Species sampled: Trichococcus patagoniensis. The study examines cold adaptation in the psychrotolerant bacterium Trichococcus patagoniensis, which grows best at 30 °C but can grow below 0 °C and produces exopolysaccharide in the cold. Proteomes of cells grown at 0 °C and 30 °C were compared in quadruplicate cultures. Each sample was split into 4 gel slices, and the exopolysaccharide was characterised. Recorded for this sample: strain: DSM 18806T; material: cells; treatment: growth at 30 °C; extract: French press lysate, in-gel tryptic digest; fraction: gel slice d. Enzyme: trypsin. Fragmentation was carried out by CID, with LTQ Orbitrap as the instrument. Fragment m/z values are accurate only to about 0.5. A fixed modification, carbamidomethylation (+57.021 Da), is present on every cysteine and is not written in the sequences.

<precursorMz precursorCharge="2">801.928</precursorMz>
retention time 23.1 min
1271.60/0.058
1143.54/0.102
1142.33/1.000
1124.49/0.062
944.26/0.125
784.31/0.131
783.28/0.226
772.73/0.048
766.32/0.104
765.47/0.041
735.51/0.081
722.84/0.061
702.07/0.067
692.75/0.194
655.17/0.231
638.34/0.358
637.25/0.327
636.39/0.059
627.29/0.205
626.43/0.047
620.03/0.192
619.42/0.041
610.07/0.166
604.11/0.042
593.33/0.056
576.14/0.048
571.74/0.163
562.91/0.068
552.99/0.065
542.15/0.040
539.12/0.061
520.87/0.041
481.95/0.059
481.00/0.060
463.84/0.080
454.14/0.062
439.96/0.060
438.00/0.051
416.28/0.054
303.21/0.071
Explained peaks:
y10+ 1142.33
y11-H2O++ 627.29
y12++ 692.75
y10++ 571.74
y8+ 944.26
y13++ 766.32
y10-H2O+ 1124.49
y11++ 636.39
y11+ 1271.60
Ranked matches:
- AFLEPTPEQVKESK (prob. 0.90)
Chemical formula: C72H115N17O24
Calculated mass: 1601.8301 Da
Bond coverage: 5 of 13
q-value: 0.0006
Observed mass: 1601.841 Da
Order not fixed by the main ion series: P5-T6, P7-K14